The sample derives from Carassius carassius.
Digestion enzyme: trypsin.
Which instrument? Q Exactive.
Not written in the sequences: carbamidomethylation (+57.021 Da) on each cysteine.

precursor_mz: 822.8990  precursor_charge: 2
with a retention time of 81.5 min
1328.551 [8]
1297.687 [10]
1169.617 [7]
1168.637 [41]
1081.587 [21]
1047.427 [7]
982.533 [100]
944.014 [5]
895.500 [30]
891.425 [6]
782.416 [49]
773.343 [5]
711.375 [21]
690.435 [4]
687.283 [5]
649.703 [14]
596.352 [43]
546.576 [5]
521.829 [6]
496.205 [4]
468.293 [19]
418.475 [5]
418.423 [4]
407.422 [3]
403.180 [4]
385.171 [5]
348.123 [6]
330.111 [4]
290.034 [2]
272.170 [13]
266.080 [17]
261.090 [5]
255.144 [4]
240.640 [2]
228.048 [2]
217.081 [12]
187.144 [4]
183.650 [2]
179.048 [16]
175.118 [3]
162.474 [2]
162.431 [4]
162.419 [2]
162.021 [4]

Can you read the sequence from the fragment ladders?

Precursor: m/z 822.8990; charge: 2+; neutral mass: 1643.783 Da.

y ions read from the C-terminal end; the starting point is water plus a proton (19.018):
y1 175.118: +156.100 = R
y2 272.170: +97.052 = P
y4 468.293: +196.123 = possibly P + V
y? 596.352: +128.059 = possibly Q, or A + G
y? 711.375: +115.023 = D
y? 782.416: +71.041 = A
y? 895.500: +113.084 = L/I
y? 982.533: +87.033 = S
y? 1081.587: +99.054 = V
y? 1168.637: +87.050 = S
y? 1297.687: +129.050 = E
Spacing between the final y ion and MH+: 347.10 = a gap (residues unknown)

b series read N-terminus first; origin at a proton (1.007):
b2 217.081: +216.074 = possibly D + T, or E + S
b3 348.123: +131.042 = M

Reading, N- to C-terminus: <216.074>MESVSLAD<128.059><196.123>PR (unresolved stretches are given as masses). L = Leu or Ile.

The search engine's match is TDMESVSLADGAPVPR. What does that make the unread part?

TD accounts for the 216.074 gap (calc. 216.075).
GA accounts for the 128.059 gap (calc. 128.059).
PV accounts for the 196.123 gap (calc. 196.121).
Calculated mass 1643.782 Da; observed 1643.783 Da.

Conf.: very strong
Matched peaks:
  175.118 y1
  272.170 y2
  468.293 y4
  596.352 y6
  711.375 y7
  782.416 y8
  895.500 y9
  982.533 y10
  1081.587 y11
  1168.637 y12
  1297.687 y13
  217.081 b2
  348.123 b3
  255.144 y2-17
  330.111 b3-18
  261.090 internal-ME
  403.180 internal-ESVS